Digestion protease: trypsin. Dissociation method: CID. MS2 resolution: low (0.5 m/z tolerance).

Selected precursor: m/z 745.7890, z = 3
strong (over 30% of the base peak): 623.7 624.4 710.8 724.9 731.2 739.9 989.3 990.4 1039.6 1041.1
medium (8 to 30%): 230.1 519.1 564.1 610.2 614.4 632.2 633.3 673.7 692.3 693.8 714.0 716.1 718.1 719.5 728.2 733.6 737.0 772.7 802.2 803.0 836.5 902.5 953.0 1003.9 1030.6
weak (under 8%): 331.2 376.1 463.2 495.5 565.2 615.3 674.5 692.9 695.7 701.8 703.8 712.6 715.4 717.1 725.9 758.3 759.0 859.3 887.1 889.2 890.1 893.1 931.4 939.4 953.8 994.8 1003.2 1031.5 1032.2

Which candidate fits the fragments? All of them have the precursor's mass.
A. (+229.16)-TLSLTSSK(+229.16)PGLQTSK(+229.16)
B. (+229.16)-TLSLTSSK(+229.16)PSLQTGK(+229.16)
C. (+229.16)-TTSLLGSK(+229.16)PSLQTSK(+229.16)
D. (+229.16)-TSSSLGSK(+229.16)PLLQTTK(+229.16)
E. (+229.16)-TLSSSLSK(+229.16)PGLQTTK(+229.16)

Final answer: C, (+229.16)-TTSLLGSK(+229.16)PSLQTSK(+229.16). Matched b and y ions stand at 10 for A, 5 for B, 21 for C, 5 for D and 4 for E.

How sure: confident
Annotated peaks: y1 +K(+229.16) (376.1); y2 +S (463.2); y3 +T (564.1); y4 +Q (692.3); y7 +PSL (989.3); y8++ +K(+229.16) (673.7); y11++ +LGS (803.0); y13++ +SL (902.5); y14++ +T (953.0); b1 +(+229.16)-T (331.2); b3 +TS (519.1); b4 +L (632.2); b7 +LGS (889.2); b8++ +K(+229.16) (623.7); b10++ +PS (716.1); b11++ +L (772.7); b12++ +Q (836.5); b13++ +T (887.1); y10-H2O++ (737.0); precursor-H2O+++ (739.9); y3 isotope (565.2); b4 isotope (633.3); b7 isotope (890.1)